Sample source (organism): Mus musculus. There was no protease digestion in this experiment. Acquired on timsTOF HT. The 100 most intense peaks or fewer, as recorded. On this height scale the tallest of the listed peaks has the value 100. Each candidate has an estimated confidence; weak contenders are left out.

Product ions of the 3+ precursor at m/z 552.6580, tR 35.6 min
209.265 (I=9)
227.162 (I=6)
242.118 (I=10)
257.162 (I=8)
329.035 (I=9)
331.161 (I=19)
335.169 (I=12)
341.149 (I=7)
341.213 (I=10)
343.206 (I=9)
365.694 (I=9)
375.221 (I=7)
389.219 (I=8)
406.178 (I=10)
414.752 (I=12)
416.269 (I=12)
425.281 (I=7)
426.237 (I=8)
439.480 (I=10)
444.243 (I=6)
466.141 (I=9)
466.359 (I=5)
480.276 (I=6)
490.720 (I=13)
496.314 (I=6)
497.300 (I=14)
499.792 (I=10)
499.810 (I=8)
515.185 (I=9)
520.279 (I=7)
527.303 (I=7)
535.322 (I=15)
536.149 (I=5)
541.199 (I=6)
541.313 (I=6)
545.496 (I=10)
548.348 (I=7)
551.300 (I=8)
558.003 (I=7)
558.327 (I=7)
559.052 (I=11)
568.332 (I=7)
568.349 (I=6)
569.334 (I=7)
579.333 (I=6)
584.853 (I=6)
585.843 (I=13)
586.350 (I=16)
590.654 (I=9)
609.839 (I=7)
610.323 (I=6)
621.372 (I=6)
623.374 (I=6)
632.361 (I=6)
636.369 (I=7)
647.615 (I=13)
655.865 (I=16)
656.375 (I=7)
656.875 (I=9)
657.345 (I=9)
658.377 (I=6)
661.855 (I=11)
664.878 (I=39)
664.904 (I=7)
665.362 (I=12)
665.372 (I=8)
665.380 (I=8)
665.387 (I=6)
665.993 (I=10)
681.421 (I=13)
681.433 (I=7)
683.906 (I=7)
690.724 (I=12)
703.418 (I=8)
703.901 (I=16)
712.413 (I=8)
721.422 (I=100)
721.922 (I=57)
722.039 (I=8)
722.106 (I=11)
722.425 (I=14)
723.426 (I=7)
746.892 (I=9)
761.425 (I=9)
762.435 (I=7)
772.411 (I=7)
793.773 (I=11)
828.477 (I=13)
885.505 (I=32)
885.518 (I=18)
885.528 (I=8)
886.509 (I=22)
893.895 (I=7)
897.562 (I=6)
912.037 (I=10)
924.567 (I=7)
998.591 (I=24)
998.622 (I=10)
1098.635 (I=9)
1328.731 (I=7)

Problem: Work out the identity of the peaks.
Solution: int. SATA = 331.161; y6 2+ = 341.213; y3-NH3 = 343.206; int. ALGF = 389.219; y7 2+ = 414.752; y4-NH3 = 480.276; y4 = 497.300; y9 2+ = 499.792; y10 2+ = 535.322; y5 = 568.332; y11 2+ = 585.843; y11 2+ iso1 = 586.350; y12 2+ = 621.372; y13-H2O 2+ = 655.865; y13-NH3 2+ = 656.375; y13-NH3 2+ iso1 = 656.875; b7 = 658.377; y13 2+ = 664.878; y6 = 681.421; b14-H2O 2+ = 703.901; y14-H2O 2+ = 712.413; y14 2+ = 721.422; y14 2+ iso1 = 721.922; y14 2+ iso2 = 722.425; b9 = 828.477; y8 = 885.505; y8 iso1 = 886.509; y9 = 998.591; y13 = 1328.731

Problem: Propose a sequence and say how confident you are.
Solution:
1. TILSATALGFLAHKRG (prob. 0.99)

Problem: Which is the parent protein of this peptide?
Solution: Amine oxidase [flavin-containing] B (Maob, Q8BW75), residues 500 to 515.